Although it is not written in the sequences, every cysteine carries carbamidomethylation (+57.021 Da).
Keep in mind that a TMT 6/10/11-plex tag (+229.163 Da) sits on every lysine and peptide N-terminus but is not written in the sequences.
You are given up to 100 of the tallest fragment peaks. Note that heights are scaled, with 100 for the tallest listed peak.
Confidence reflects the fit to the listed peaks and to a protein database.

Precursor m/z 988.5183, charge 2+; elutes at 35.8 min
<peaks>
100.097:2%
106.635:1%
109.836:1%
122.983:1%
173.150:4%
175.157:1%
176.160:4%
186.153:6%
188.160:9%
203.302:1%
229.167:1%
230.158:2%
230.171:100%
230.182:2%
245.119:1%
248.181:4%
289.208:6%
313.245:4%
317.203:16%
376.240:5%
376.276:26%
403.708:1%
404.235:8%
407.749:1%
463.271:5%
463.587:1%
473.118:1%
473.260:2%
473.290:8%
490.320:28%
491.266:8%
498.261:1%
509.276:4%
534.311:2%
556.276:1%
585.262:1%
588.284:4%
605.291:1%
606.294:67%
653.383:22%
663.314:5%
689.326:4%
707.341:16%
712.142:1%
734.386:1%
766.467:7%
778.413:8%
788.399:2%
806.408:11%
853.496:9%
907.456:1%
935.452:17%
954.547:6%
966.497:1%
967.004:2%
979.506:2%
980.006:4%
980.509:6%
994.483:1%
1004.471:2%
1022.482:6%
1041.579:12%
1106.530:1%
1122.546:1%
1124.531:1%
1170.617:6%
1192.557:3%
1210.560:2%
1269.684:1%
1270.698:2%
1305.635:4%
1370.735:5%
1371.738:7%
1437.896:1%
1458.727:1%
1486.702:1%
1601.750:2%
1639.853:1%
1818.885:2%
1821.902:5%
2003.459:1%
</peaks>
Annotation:
intact tag	230.171
a1	289.208
b1	317.203
a2	376.240
y1	376.276
b2	404.235
a3	463.271
b3-18	473.260
y2-17	473.290
y2	490.320
b3	491.266
b4-18	588.284
b4	606.294
y3	653.383
b5-18	689.326
b5	707.341
y11-18^2+	734.386
y4	766.467
a6	778.413
b6-18	788.399
b6	806.408
y5	853.496
a7	907.456
b7	935.452
y6	954.547
p-18^2+	979.506
p-17^2+	980.006
p-17^2+ M+1	980.509
a8	994.483
b8-18	1004.471
b8	1022.482
y7	1041.579
y8	1170.617
b10-18	1192.557
b10	1210.560
y9	1269.684
y9 M+1	1270.698
b11-18	1305.635
y10	1370.735
y10 M+1	1371.738
b12	1486.702
Best match: SSSN[Deamidated]TVESTSLYNK [99%]
Modified residues: deamidation on N4; Molecular formula: C78[13C]8H140N18[15N]2O32; Theoretical neutral mass: 1975.0152 Da; Precursor mass error: +3.5 ppm; Share of listed intensity explained: 84%; Cleavages seen: 13 of 13; From protein: Bifunctional glutamate/proline--tRNA ligase (Eprs1, Q8CGC7); Protein positions: 816-829; Observed mass: 1975.022 Da; Order taken from the database: none

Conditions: This one is from Mus musculus. Sample conditions: strain: C57BL/6 background; material: tibialis anterior muscle; health: mixed: healthy and Duchenne muscular dystrophy models; multiplexed genotypes: wild type, mdx, mdx52 (3 mice each); fraction: IEF fraction 36. Peptides were produced with trypsin as the protease. The peptide ions were fragmented by HCD; the mass spectrometer was Q Exactive.